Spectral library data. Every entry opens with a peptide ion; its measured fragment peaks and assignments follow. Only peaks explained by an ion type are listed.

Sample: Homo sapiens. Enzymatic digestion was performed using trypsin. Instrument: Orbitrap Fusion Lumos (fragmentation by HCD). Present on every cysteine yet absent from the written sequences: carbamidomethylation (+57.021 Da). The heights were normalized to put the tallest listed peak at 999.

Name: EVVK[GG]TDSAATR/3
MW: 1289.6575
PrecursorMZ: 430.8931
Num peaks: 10
175.119 230 y1
201.123 371 a2
244.129 999 internal AAT
347.204 461 y3
418.243 261 y4
482.246 93 y8 2+
505.274 536 y5
552.320 90 b4-H2O
620.302 225 y6
721.348 329 y7
Reliability: 99%

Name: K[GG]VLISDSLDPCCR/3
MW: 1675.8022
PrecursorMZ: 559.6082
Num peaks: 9
296.620 345 y4 2+
455.305 91 b3
495.178 147 y3
592.234 999 y4
707.263 246 y5
770.437 147 b6
839.455 138 b7-H2O
857.477 242 b7
970.564 95 b8
Reliability: 99%